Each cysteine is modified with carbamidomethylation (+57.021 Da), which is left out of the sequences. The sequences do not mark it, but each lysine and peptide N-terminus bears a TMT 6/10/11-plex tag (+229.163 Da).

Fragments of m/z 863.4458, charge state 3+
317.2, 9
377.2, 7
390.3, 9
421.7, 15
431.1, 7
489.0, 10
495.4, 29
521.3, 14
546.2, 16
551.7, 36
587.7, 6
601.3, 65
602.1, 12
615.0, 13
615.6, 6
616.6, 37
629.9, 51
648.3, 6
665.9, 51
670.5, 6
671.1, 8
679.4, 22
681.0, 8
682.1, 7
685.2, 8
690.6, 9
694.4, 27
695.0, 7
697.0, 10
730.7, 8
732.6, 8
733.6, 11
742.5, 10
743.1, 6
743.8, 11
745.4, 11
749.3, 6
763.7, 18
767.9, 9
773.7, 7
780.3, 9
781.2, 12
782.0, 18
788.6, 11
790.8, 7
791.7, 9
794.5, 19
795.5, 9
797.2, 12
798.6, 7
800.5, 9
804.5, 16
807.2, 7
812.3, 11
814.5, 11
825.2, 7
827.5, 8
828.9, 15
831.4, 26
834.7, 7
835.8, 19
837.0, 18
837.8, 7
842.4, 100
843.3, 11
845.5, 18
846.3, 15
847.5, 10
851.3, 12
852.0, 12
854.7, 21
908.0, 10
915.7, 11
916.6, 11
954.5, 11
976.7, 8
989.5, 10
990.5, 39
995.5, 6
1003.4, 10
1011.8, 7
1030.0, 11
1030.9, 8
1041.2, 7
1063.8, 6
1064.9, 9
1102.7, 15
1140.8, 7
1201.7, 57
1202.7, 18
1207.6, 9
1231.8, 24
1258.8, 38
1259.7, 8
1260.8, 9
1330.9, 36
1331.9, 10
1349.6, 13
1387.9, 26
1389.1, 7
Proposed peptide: DNGVQVFIEVGPNPVLCGM(+15.99)AAR
Certainty: 99%
Modifications: oxidation on M19
Precursor error: +2.5 ppm
Explained intensity: 33%
Backbone bonds with an ion: 8 of 21
Taxon: Paratrimastix pyriformis
Measured neutral mass: 2587.316 Da
Fragment assignments: 521.3 is y5, 601.3 is y11++, 616.6 is b9++, 629.9 is y12++, 679.4 is y13++, 743.1 is b12++, 794.5 is y7, 795.5 is y7 M+1, 814.5 is a6, 990.5 is y9, 1102.7 is b8, 1201.7 is y11, 1202.7 is y11 M+1, 1231.8 is b9, 1258.8 is y12, 1259.7 is y12 M+1, 1330.9 is b10, 1331.9 is b10 M+1, 1387.9 is b11

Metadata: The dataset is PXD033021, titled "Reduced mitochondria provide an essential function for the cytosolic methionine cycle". This one is from Paratrimastix pyriformis. Recorded for this sample: material: cells; tmt channels: differential centrifugation subcellular fractions (LOPIT). Cleavage enzyme: trypsin. Instrument: Orbitrap Fusion, CID. Low-resolution MS/MS; allow 0.5 m/z on fragment masses.